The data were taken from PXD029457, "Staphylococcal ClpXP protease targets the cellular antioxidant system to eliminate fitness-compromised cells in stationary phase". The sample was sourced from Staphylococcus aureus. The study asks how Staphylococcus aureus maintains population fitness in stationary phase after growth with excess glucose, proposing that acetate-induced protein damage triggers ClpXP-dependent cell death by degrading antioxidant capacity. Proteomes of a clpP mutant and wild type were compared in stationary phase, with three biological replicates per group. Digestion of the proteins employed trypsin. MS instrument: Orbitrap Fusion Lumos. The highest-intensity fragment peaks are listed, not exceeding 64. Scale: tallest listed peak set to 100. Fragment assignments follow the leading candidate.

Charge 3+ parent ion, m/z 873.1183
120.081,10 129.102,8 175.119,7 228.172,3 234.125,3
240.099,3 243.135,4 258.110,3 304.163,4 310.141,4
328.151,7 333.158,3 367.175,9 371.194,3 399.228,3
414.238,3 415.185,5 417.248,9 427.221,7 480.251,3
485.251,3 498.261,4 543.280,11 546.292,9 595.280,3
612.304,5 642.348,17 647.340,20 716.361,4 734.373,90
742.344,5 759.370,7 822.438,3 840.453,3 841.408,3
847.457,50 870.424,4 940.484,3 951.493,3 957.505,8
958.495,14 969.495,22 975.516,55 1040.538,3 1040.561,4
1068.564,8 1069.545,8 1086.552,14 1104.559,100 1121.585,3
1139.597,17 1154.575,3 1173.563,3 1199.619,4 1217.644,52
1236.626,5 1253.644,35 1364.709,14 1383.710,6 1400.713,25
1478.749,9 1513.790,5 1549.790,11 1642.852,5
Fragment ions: 175.119 (y1 +R); 304.163 (y2 +E); 417.248 (y3 +I); 546.292 (y4 +E); 647.340 (y5 +T); 734.373 (y6 +S); 847.457 (y7 +L); 975.516 (y8 +Q); 1104.559 (y9 +E); 1217.644 (y10 +L); 1364.709 (y11 +F); 1478.749 (y12 +N); 1549.790 (y13 +A); 228.172 (b2 +VK); 642.348 (b6); 840.453 (b8 +PT); 969.495 (b9 +E); 485.251 (b9++); 1068.564 (b10 +V); 1139.597 (b11 +A); 1253.644 (b12 +N); 1400.713 (b13 +F); 1513.790 (b14 +L); 1642.852 (b15 +E); 716.361 (y6-H2O); 957.505 (y8-H2O); 958.495 (y8-NH3); 1086.552 (y9-H2O); 822.438 (b8-H2O); 1121.585 (b11-H2O); 1236.626 (b12-NH3); 240.099 (EQ-H2O internal); 243.135 (LE internal); 258.110 (EQ internal); 310.141 (EPT-H2O internal); 328.151 (EPT internal); 333.158 (ANF internal); 371.194 (LEQ internal); 414.238 (KN[Deamidated]GL internal); 415.185 (N[Deamidated]GLE internal); 427.221 (PTEV internal); 498.261 (PTEVA internal); 612.304 (PTEVAN internal); 120.081 (F immonium)
Shortlist:
1) VKN[Deamidated]GLEPTEVANFLEQLSTEIER | highly likely, 90%
Formula: C114H185N29O41
Precursor mass error: +1.8 ppm
Matched intensity: 88%
Cleavages seen: 17 of 22
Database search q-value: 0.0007
Precursor neutral mass: 2616.333 Da